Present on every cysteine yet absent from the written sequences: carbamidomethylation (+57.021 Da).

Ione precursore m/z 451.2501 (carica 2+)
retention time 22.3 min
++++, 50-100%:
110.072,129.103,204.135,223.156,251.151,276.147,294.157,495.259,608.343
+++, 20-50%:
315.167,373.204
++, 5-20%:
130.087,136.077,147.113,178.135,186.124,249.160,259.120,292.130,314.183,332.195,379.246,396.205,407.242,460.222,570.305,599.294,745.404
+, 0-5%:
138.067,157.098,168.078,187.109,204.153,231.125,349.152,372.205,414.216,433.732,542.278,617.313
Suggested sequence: GVHIYQGK, 99%
Modifications: none
Monoisotopic mass: 900.4818 Da
Precursor mass error: +4.3 ppm
Share of listed intensity explained: 91%
Cleavages seen: 6 of 7
Protein's organism: Homo sapiens
Peak labels:
ion	m/z
y1	147.113
y2	204.135
y3	332.195
y4	495.259
y5	608.343
y6	745.404
y6 2+	373.204
b2	157.098
b3	294.157
b4	407.242
b5	570.305
y1-NH3	130.087
y2-H2O	186.124
y2-NH3	187.109
y3-H2O	314.183
y3-NH3	315.167
b3-H2O	276.147
a2	129.103
a4	379.246
internal HI-CO	223.156
internal HI	251.151
internal YQ	292.130
internal YQG	349.152
internal HIY	414.216
internal HIYQ	542.278
immonium H	110.072
immonium Y	136.077

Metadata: Sampled organism(s): Homo sapiens. Digestion: trypsin. Which fragmentation method? HCD.